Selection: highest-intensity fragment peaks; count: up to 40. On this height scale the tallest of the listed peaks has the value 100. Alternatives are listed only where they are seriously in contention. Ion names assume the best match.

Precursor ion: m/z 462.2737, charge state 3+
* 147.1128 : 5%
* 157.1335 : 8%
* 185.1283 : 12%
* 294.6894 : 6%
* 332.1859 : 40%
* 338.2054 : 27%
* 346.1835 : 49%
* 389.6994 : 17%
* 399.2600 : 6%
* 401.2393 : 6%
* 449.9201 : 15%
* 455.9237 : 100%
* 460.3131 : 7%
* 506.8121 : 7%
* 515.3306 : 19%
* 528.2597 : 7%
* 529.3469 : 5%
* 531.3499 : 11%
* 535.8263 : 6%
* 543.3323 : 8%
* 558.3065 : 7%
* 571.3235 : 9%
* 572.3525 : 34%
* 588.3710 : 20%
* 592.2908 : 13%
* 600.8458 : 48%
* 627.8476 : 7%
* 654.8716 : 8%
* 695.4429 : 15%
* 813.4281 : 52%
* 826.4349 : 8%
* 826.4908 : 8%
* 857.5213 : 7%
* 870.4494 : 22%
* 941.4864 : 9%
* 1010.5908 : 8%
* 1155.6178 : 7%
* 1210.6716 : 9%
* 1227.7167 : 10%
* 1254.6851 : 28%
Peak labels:
* 543.3323 = y(10)^2+
* 600.8458 = y(11)^2+
* 695.4429 = z(6)
* 506.8121 = z(9)^2+
* 185.1283 = b(2)
* 1227.7167 = c(12)
* 813.4281 = b(8)-17
* 157.1335 = a(2)
Possible peptides:
* ALDGFVARPAVIR [very likely]
Mods: none | Chemical formula: C63H105N19O16 | Calculated mass: 1383.7987 Da | Mass error: +0.4 ppm | Backbone bonds with an ion: 5 of 12 | Stretches of unproven order: A1-L2, F5-A7, R8-I12

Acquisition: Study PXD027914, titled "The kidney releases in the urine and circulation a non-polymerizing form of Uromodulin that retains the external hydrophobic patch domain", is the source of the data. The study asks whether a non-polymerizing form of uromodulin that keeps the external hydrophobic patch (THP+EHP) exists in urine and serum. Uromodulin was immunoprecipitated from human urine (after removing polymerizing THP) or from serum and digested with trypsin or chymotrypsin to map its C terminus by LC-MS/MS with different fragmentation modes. Sample details: organism: Homo sapiens; method: Orbitrap Fusion Lumos, trypsin digest, EThcD. Digest: trypsin. Tandem mass spectra were obtained by EThcD.